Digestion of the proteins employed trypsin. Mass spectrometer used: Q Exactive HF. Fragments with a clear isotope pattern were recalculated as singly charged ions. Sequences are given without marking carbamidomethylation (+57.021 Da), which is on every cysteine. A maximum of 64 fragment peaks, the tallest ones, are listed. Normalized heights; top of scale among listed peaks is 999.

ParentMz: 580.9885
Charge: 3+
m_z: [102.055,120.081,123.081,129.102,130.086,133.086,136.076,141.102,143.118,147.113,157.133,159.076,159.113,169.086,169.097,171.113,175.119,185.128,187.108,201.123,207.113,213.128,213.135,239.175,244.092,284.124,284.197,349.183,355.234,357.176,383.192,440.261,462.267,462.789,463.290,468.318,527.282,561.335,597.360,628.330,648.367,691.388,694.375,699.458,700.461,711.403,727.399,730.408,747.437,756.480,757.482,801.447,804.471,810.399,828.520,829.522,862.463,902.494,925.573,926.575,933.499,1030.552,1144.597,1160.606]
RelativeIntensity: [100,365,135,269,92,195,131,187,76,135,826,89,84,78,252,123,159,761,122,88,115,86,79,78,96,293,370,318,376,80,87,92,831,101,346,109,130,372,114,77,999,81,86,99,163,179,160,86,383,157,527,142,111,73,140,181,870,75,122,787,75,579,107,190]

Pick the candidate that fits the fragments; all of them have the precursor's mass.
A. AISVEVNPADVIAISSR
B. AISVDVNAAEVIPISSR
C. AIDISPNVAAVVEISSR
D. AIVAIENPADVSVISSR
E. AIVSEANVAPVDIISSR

D; AIVAIENPADVSVISSR.

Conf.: very strong, 99%
Ions assigned: y1 175.119; y3 349.183; y4 462.267; y5 561.335; y6 648.367; y7 747.437; y8 862.463; y9 933.499; y10 1030.552; y11 1144.597; b2 185.128; b3 284.197; b4 355.234; b5 468.318; b6 597.360; b7 711.403; y7-17 730.408; b7-17 694.375; a2 157.133; PA-28 internal 141.102; VA-28 internal 143.118; VS-28 internal 159.113; PA internal 169.097; VA internal 171.113; VS internal 187.108; IS internal 201.123; EN internal 244.092; PAD internal 284.124; IEN internal 357.176; PADV internal 383.192; imm E 102.055